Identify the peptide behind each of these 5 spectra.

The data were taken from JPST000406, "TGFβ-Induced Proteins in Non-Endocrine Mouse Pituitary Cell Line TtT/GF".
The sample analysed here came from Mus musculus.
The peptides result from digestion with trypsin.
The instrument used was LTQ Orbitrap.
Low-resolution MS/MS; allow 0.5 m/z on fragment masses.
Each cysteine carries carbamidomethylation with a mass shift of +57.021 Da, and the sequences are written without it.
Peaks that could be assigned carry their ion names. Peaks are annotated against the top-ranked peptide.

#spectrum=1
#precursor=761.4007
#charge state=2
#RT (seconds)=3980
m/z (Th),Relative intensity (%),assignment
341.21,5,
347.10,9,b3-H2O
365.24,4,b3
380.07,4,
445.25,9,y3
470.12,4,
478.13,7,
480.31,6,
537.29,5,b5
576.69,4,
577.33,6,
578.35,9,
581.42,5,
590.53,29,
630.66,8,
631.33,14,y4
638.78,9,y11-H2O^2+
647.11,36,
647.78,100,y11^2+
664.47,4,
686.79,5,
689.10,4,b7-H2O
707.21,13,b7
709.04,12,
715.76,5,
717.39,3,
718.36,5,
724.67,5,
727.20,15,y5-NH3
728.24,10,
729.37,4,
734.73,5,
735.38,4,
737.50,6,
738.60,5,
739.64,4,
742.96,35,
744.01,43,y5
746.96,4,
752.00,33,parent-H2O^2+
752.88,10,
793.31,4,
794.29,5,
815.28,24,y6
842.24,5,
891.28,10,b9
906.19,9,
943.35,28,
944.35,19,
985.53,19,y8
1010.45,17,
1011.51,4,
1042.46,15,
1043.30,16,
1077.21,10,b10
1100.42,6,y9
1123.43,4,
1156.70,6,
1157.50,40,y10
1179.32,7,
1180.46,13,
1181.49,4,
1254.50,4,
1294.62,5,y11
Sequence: NLHGDGIALWYTR(+6) - secure, 99%
Bonds covered: 8 of 12 | Order not fixed by the main ion series: N1-L2, G6-I7, Y11-R13

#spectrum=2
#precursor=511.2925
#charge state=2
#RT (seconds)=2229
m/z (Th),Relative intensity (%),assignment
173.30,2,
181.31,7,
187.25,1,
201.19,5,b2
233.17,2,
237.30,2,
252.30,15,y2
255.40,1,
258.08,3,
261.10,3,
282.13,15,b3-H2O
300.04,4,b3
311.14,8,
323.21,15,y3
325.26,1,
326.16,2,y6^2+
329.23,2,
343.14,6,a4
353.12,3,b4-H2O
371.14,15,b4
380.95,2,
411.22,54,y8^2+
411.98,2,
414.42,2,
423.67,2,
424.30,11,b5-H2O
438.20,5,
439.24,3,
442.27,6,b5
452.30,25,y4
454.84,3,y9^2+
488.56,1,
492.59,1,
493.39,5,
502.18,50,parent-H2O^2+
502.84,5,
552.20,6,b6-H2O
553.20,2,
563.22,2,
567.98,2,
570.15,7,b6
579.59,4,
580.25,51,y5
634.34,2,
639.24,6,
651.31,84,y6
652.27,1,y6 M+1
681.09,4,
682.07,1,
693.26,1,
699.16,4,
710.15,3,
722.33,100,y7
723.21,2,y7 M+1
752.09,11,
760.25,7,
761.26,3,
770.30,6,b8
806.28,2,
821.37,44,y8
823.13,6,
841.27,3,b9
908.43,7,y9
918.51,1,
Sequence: LSVAAQEAAR(+6) - secure, 99%
Bonds covered: 9 of 9 | Order not fixed by the main ion series: none

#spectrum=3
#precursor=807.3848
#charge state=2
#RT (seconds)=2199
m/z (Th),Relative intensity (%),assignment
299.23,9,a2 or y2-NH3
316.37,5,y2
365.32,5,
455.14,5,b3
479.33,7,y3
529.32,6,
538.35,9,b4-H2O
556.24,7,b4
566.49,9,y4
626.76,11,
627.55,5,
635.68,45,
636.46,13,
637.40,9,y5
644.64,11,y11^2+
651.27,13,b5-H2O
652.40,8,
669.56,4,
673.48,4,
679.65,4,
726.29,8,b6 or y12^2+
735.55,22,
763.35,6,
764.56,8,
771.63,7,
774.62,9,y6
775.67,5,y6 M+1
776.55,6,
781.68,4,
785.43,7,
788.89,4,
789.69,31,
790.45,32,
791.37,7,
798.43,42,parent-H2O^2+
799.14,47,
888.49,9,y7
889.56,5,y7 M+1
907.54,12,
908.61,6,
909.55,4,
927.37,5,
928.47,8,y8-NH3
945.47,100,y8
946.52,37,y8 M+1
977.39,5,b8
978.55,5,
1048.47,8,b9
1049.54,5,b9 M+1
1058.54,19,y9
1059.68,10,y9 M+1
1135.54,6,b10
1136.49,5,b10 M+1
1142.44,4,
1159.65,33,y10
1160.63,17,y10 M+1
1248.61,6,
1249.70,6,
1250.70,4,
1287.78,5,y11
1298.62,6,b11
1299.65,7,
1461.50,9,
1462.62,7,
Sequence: YYQTIGNHASYYK(+6) - secure, 99%
Bonds covered: 10 of 12 | Order not fixed by the main ion series: Y12-K13

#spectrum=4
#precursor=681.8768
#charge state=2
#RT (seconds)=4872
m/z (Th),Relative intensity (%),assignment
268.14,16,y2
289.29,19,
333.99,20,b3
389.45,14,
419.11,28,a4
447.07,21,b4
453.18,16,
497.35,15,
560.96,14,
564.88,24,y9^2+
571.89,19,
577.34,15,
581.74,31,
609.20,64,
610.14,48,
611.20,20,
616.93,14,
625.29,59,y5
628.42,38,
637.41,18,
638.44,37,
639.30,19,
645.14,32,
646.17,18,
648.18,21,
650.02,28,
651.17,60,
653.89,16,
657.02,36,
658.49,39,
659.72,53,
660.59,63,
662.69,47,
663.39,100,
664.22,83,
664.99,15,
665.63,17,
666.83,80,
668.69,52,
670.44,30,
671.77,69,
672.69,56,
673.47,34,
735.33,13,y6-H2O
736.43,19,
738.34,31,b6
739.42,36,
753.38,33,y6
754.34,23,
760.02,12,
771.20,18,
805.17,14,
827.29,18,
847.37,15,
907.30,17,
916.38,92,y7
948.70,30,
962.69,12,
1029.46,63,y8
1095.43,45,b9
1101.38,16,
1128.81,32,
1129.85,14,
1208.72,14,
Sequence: YAVLYQPLFDK(+6) - secure, 99%
Bonds covered: 6 of 10 | Order not fixed by the main ion series: Y1-A2, P7-F9, D10-K11

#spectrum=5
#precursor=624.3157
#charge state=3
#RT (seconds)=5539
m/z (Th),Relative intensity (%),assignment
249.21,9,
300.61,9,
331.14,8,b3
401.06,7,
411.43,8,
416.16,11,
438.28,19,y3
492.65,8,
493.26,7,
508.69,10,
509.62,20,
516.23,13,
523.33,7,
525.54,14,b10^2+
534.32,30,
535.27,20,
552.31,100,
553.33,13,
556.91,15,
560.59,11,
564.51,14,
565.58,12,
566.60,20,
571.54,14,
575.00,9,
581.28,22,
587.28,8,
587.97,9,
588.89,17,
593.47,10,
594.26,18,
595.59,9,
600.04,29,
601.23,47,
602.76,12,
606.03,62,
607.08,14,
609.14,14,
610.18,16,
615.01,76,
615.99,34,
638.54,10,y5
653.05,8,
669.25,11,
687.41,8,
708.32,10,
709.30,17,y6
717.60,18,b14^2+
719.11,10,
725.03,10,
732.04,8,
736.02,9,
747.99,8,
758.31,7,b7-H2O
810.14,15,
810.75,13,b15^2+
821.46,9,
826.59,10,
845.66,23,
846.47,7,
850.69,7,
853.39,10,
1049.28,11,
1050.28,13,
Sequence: AVCMLSNTTAIAEAWAR(+6) - probable, 90%
Bonds covered: 6 of 16 | Order not fixed by the main ion series: A1-C3, M4-A10, E13-A14, A16-R17